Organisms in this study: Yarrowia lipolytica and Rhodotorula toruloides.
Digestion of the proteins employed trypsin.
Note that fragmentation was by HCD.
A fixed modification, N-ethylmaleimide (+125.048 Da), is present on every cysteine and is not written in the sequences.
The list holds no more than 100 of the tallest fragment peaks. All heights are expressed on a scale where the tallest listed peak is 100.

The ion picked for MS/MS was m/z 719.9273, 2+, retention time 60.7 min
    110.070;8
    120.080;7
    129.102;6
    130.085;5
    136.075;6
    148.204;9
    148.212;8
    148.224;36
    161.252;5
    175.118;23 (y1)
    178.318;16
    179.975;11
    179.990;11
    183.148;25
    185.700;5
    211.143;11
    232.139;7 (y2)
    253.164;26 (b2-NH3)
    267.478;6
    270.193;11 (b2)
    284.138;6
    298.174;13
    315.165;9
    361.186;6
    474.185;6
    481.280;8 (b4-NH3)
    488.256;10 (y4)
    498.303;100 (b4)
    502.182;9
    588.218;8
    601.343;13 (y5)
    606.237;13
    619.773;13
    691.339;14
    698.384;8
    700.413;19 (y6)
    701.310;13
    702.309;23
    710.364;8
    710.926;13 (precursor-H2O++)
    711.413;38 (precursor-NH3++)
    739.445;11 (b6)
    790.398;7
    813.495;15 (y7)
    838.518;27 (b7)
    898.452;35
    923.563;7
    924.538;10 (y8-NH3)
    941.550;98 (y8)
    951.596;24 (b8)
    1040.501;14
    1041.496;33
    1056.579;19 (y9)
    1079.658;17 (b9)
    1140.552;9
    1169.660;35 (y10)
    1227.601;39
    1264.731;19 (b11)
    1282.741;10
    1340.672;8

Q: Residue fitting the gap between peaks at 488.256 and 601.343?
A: The gap comes to 113.087. The residue that fits is leucine or isoleucine (L/I), residue mass 113.084.

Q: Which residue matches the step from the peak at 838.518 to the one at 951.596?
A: The gap amounts to 113.078; the matching residue is leucine or isoleucine (L/I) at residue mass 113.084.

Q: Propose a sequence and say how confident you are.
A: {"LRLDQLVIQQGR": 0.99}